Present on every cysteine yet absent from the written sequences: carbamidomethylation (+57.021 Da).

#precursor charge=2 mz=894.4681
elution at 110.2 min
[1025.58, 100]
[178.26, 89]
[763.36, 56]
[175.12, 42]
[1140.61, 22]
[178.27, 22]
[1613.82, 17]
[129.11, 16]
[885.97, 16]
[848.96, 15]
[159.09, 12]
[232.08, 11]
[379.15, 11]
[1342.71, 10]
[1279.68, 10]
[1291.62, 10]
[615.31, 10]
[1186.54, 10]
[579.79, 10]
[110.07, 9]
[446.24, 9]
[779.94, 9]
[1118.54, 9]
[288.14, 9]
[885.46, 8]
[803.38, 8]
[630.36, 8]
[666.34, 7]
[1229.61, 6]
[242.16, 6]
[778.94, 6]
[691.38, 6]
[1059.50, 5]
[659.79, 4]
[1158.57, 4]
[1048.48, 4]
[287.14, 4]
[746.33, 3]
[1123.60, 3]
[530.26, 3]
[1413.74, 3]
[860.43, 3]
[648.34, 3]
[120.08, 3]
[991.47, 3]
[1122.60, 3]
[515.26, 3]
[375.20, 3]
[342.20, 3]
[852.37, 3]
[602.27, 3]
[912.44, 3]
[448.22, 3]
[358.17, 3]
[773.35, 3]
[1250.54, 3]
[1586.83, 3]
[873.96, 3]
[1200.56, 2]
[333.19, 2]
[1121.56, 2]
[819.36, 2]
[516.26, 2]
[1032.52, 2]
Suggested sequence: ACFLRDPAQVAIAAER
Probability correct: 0.99
Molecular formula: C77H126N24O23S | Calculated monoisotopic mass: 1786.9148 Da | Error: +3.8 ppm | Matched intensity: 54% | Backbone bonds with an ion: 10 of 15 | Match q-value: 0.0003
Fragment matches: 1025.58 -> y10, 763.36 -> b6, 175.12 -> y1, 1140.61 -> y11, 1613.82 -> b15, 232.08 -> b2, 379.15 -> b3, 1342.71 -> b12, 1279.68 -> y12-NH3, 615.31 -> b11++, 579.79 -> b10++, 446.24 -> y4, 885.46 -> parent-H2O++, 630.36 -> y6, 1229.61 -> b11, 1059.50 -> b9, 1158.57 -> b10, 287.14 -> y2-NH3, 746.33 -> b6-NH3, 1123.60 -> y11-H2O 13C, 530.26 -> b9++, 1413.74 -> b13, 648.34 -> b5, 120.08 -> imm F, 1122.60 -> y11-H2O, 375.20 -> y3, 358.17 -> y3-NH3

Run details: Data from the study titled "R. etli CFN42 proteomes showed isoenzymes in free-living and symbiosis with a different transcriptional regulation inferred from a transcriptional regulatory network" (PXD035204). The origin of the sample is Rhizobium etli CFN 42. Recorded for this sample: strain: CFN42; material: bacteroids from root nodules; setting: symbiosis with Phaseolus vulgaris; time: 18 days post-inoculation. Proteins were subjected to digestion with trypsin. Peptides were fragmented with HCD and the spectra were recorded on LTQ.